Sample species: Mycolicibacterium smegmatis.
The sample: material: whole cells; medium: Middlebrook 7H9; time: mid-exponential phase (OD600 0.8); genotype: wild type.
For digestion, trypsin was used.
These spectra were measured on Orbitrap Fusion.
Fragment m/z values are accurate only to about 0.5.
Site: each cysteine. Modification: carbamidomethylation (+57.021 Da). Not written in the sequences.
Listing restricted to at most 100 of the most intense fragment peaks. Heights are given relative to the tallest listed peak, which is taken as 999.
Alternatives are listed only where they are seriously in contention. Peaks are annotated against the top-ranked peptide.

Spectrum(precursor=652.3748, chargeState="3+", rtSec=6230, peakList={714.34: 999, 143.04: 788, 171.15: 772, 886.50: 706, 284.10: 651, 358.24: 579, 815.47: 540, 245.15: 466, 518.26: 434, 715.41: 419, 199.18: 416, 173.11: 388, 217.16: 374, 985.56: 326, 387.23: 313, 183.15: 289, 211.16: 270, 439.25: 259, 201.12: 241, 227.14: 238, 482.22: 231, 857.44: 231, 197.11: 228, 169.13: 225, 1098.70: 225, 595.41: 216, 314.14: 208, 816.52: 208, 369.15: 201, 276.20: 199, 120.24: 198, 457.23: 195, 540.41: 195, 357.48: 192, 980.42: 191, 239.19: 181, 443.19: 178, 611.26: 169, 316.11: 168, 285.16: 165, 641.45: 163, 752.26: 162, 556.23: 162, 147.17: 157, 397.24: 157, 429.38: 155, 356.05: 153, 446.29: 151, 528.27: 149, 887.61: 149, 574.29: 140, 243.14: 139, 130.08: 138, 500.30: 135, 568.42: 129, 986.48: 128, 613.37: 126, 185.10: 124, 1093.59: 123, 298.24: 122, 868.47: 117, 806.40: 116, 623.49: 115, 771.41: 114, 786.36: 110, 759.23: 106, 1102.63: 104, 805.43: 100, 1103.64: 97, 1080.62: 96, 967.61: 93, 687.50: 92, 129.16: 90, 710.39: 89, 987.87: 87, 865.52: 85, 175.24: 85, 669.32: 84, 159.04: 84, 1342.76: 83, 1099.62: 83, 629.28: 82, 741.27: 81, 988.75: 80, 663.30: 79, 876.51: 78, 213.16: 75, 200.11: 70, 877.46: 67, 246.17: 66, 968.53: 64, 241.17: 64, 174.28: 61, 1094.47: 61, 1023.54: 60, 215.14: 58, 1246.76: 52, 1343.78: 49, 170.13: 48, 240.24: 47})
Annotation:
147.17: y1
276.20: y2
518.26: y4
714.34: y6
815.47: y7
886.50: y8
985.56: y9
1098.70: y10
623.49: y11^2
1342.76: y12
171.15: b2
284.10: b3
397.24: b4
199.18: b4^2
613.37: b6
710.39: b7
857.44: b8
130.08: y1-17
387.23: y3-18
500.30: y4-18
868.47: y8-18
143.04: a2
120.24: F immonium
715.41: y6 isotope
816.52: y7 isotope
887.61: y8 isotope
986.48: y9 isotope
1099.62: y10 isotope
1343.78: y12 isotope
Interpretation: AVIISEPFLVATPVLEEK
Chance of being right: 0.99
Alternatives: none in contention
Modifications: none; Chemical formula: C92H151N19O27; Error: -0.1 ppm; Explained intensity: 46%; Bonds covered: 13 of 17; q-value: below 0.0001; Organism: Mycolicibacterium smegmatis; Observed mass: 1954.103 Da; Order taken from the database: A1-V2, S5-E6, P13-V14, L15-E16